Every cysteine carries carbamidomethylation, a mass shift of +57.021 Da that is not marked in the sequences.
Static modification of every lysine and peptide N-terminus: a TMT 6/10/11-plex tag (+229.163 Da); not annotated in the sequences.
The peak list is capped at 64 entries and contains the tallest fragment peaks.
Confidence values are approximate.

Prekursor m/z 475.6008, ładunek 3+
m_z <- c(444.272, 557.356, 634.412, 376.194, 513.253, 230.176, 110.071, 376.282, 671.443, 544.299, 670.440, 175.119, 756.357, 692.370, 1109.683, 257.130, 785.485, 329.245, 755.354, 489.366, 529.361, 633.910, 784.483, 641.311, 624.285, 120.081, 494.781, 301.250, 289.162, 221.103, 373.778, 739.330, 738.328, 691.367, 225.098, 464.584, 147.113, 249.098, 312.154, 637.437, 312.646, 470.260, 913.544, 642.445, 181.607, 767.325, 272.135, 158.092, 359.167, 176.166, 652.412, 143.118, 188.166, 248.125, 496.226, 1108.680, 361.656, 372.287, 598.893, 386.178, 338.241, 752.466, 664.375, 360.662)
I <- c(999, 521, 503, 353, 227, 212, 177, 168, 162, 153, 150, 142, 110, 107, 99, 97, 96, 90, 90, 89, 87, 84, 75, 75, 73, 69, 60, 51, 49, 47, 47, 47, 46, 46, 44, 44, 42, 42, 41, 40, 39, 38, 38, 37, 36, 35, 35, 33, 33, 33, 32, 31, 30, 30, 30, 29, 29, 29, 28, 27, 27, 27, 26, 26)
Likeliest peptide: VDLLNQHSNR (confidence 0.99)
Modifications: only the fixed ones; Theoretical neutral mass: 1423.7735 Da; Mass error: +5.0 ppm; Matched intensity: 29%; Backbone bonds with an ion: 6 of 9; Protein match: Catalase-peroxidase 1 (katG1, Q7A978); Position in protein: 43-52; Observed mass: 1423.781 Da
Interpreted peaks: 110.071 immonium H, 158.092 y1-NH3, 175.119 y1, 225.098 internal HS, 248.125 y4-H2O^2, 257.130 y4^2, 272.135 y2-NH3, 289.162 y2, 312.154 y5-H2O^2, 312.646 y5-NH3^2, 359.167 y3-NH3, 376.194 y3, 496.226 y4-NH3, 513.253 y4, 624.285 y5-NH3, 641.311 y5, 670.440 b4, 738.328 y6-NH3, 755.354 y6, 784.483 b5

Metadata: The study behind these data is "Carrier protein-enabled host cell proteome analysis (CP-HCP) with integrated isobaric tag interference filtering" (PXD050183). The sample was taken from Escherichia coli. Conditions of this sample: strain: DH5-alpha; material: cell lysate digest; medium: LB broth. The protease here was trypsin. The instrument in this experiment was Orbitrap Fusion; ions were fragmented by HCD.